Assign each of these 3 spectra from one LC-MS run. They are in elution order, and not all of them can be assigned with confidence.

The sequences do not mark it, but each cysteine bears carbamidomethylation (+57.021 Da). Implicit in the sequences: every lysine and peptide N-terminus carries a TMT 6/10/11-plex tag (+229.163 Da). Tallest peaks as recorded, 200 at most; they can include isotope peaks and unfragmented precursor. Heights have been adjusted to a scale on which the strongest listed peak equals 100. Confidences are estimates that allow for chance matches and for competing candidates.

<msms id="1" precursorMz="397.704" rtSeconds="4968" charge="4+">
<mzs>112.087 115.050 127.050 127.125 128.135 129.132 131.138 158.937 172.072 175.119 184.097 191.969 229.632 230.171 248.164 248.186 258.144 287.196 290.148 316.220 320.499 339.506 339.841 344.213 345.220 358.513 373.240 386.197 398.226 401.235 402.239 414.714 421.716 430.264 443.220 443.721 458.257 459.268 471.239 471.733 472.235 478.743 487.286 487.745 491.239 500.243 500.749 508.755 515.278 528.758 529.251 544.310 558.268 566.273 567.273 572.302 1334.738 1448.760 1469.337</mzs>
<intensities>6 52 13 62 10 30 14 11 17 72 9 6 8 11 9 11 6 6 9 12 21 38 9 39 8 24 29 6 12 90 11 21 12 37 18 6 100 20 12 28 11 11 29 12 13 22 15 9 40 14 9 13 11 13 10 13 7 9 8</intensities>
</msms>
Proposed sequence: GGGGGGGGGGGRERDR (90%)
Residues whose order the peaks leave open: G8-R14
Peak annotations: {"112.087": "Imm-R-NH3", "115.050": "int GG", "127.125": "reporter", "128.135": "reporter", "129.132": "reporter", "131.138": "reporter", "172.072": "int GGG", "175.119": "y1", "230.171": "intact tag", "287.196": "b1", "290.148": "y2", "316.220": "a2", "320.499": "y9+++", "339.506": "y10+++", "339.841": "y10+++ isotope", "344.213": "b2", "345.220": "b2 isotope", "358.513": "y11+++", "373.240": "a3", "386.197": "y6-NH3++", "401.235": "b3", "402.239": "b3 isotope", "414.714": "y7-NH3++", "430.264": "a4", "443.220": "y8-NH3++", "443.721": "y8-NH3++ isotope", "458.257": "b4", "471.239": "y9-H2O++", "471.733": "y9-NH3++", "472.235": "y9-NH3++ isotope", "487.286": "a5", "500.243": "y10-NH3++", "500.749": "y10-NH3++ isotope", "508.755": "y10++", "515.278": "b5", "528.758": "y11-NH3++", "544.310": "a6", "558.268": "y4-NH3", "572.302": "b6"}

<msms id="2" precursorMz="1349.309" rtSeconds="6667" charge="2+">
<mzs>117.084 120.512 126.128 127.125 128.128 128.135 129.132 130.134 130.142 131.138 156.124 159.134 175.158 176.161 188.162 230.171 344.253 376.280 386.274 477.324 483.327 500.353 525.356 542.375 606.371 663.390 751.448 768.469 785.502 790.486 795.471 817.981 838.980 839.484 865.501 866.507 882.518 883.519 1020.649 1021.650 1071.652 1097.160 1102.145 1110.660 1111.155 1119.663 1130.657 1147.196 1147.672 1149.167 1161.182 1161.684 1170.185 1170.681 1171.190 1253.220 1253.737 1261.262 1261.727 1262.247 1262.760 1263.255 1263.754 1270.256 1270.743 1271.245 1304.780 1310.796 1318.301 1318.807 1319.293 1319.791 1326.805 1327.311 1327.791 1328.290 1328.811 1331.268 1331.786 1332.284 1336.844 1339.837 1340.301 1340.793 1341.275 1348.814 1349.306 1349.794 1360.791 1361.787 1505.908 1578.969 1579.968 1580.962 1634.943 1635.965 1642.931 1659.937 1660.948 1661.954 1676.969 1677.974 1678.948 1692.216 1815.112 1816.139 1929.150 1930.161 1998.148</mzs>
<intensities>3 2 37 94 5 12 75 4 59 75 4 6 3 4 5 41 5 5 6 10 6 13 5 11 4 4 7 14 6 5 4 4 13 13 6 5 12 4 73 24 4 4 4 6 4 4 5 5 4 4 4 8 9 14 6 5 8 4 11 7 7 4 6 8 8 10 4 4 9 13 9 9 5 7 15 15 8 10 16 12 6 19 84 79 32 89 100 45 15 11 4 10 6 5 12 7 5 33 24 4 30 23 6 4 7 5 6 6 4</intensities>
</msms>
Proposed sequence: RRPENPKPQDGKETK at M+1 (99%)
Species: Mus musculus
Residues whose order the peaks leave open: P3-E4, P6-K7, P8-D10, G11-K12
Peak annotations: {"126.128": "reporter", "127.125": "reporter", "128.128": "reporter", "128.135": "reporter", "129.132": "reporter", "130.134": "reporter", "130.142": "reporter", "131.138": "reporter", "230.171": "intact tag", "376.280": "y1", "386.274": "b1", "477.324": "y2", "525.356": "b2-NH3", "542.375": "b2", "606.371": "y3", "751.448": "b4-NH3", "768.469": "b4", "838.980": "b10++", "839.484": "b10++ isotope", "865.501": "b5-NH3", "866.507": "b5-NH3 isotope", "882.518": "b5", "883.519": "b5 isotope", "1020.649": "y5", "1021.650": "y5 isotope", "1102.145": "b13-NH3++", "1110.660": "b13++", "1111.155": "b13++ isotope", "1147.196": "y14-H2O++", "1147.672": "y14-NH3++", "1161.182": "b14++", "1161.684": "b14++ isotope", "1336.844": "b7", "1340.301": "precursor-NH3++", "1340.793": "precursor-NH3++ isotope", "1348.814": "precursor++", "1349.306": "precursor++ isotope", "1360.791": "y8", "1361.787": "y8 isotope", "1659.937": "b10-NH3", "1660.948": "b10-NH3 isotope", "1661.954": "b10-NH3 2nd isotope", "1676.969": "b10", "1677.974": "b10 isotope", "1815.112": "y10", "1929.150": "y11", "1930.161": "y11 isotope"}

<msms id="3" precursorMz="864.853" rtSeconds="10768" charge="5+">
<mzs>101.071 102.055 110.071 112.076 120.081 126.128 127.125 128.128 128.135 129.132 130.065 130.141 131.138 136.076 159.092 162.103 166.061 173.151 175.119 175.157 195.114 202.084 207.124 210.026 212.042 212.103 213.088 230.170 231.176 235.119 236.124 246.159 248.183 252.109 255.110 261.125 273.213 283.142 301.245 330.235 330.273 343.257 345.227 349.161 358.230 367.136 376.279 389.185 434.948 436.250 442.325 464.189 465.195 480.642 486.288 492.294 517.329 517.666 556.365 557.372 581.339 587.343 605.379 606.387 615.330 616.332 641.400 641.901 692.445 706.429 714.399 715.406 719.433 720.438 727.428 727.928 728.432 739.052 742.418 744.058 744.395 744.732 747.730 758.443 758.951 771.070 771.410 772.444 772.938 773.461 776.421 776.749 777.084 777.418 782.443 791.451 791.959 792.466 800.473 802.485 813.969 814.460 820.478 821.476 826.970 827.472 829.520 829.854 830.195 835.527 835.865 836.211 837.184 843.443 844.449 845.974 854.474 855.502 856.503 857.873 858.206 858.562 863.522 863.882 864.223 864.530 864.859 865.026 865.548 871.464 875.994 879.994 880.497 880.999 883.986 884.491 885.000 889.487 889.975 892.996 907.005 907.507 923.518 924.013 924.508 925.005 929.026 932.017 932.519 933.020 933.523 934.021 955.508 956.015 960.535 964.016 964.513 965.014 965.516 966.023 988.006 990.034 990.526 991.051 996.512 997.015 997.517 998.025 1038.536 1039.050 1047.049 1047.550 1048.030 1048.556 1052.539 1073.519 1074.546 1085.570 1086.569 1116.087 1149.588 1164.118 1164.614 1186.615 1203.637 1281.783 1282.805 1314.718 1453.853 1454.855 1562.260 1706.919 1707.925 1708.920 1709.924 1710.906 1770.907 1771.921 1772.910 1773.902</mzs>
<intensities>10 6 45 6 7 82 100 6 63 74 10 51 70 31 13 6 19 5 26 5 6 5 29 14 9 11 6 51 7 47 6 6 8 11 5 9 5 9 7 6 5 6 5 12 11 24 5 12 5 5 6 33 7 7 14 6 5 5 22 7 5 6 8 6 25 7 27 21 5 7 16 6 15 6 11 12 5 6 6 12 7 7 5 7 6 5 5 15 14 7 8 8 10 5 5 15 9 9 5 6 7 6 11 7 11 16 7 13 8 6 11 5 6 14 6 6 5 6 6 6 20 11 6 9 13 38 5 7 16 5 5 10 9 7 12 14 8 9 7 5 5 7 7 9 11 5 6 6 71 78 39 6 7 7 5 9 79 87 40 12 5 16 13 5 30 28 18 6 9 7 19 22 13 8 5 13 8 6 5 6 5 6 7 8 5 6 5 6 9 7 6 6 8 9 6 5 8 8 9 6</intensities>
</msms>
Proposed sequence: QQEVETELKM[Oxidation]WDPHNDPNAQGDAFKTLFVAR at M+2 (70%); else QQEVETELKMW[Oxidation]DPHNDPNAQGDAFKTLFVAR at M+2 (25%)
Species: Mus musculus
Peak annotations (top candidate): {"101.071": "Imm-Q", "102.055": "Imm-E", "110.071": "Imm-H", "120.081": "Imm-F", "126.128": "reporter", "127.125": "reporter", "128.128": "reporter", "128.135": "reporter", "129.132": "reporter", "130.141": "reporter", "131.138": "reporter", "159.092": "Imm-W", "175.119": "y1", "230.170": "intact tag", "231.176": "intact tag isotope", "246.159": "y2", "283.142": "int PNA", "330.235": "a1", "345.227": "y3", "349.161": "int PHN", "358.230": "b1", "367.136": "int HND", "464.189": "int DPHN", "465.195": "int DPHN isotope", "486.288": "b2", "492.294": "y4", "587.343": "a3", "605.379": "y5", "606.387": "y5 isotope", "615.330": "b3", "616.332": "b3 isotope", "641.400": "y9++", "641.901": "y9++ isotope", "706.429": "y6", "714.399": "b4", "715.406": "b4 isotope", "727.428": "y11++", "727.928": "y11++ isotope", "728.432": "y11++ 2nd isotope", "744.058": "y18+++", "744.395": "y18+++ isotope", "744.732": "y18+++ 2nd isotope", "772.444": "b9++", "782.443": "y12-H2O++", "791.451": "y12++", "791.959": "y12++ isotope", "792.466": "y12++ 2nd isotope", "826.970": "y13++", "827.472": "y13++ isotope", "843.443": "b5", "844.449": "b5 isotope", "883.986": "y14++", "884.491": "y14++ isotope", "885.000": "y14++ 2nd isotope", "923.518": "y15-H2O++", "924.013": "y15-NH3++", "924.508": "y15-NH3++ isotope", "925.005": "y15-NH3++ 2nd isotope", "932.519": "y15++", "933.020": "y15++ isotope", "933.523": "y15++ 2nd isotope", "934.021": "y15++ 3rd isotope", "988.006": "b12-NH3++", "990.034": "y16++", "996.512": "b12++", "997.015": "b12++ isotope", "997.517": "b12++ 2nd isotope", "998.025": "b12++ 3rd isotope", "1038.536": "y17-NH3++", "1047.049": "y17++", "1047.550": "y17++ isotope", "1164.118": "y19++", "1164.614": "y19++ isotope", "1186.615": "b8", "1281.783": "y9", "1453.853": "y11", "1454.855": "y11 isotope"}

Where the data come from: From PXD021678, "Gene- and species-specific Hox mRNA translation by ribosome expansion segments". The origin of the sample is Mus musculus. The study asks how a stem-loop in the 5' UTR of mouse Hoxa9 mRNA recruits ribosomes through rRNA expansion segment ES9S. RNA-protein complexes were pulled down with 4xS1m-aptamer fusion RNAs (Hoxa9 elements P3 and P4 in C3H/10T1/2 cell lysate; Hoxa9 IRES180 and an unrelated viral IRES in E11.5 embryo lysate) against an aptamer-only control, and quantified by TMT 6plex. Experimental condition: strain: C3H/10T1/2; material: cell lysate; extract: 4xS1m aptamer RNA pulldown, RNase A eluate. Proteolytic enzyme: trypsin. The instrument was LTQ Orbitrap Elite, and the fragmentation method was HCD.